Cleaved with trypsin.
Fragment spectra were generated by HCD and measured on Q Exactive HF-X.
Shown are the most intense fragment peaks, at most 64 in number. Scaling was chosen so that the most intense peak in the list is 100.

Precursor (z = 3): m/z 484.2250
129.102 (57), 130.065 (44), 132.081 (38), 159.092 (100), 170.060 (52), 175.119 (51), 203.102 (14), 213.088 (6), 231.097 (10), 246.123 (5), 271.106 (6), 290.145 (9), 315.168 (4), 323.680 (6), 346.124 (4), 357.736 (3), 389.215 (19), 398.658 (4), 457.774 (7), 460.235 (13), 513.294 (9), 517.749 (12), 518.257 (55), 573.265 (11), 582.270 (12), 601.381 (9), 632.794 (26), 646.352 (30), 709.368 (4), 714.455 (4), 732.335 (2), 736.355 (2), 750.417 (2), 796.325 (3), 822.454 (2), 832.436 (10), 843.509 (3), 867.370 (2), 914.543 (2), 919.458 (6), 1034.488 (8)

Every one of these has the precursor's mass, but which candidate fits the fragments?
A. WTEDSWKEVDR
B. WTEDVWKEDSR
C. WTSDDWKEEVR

A

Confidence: 99%
Assigned peaks:
mz,ion
175.12,y1
290.15,y2
389.22,y3
518.26,y4
646.35,y5
323.68,y5++
832.44,y6
919.46,y7
460.24,y7++
1034.49,y8
517.75,y8++
582.27,y9++
632.79,y10++
315.17,y5-NH3++
573.27,y9-H2O++
203.10,TE-CO internal
213.09,TE-H2O internal
231.10,TE internal
346.12,TED internal
159.09,imm. W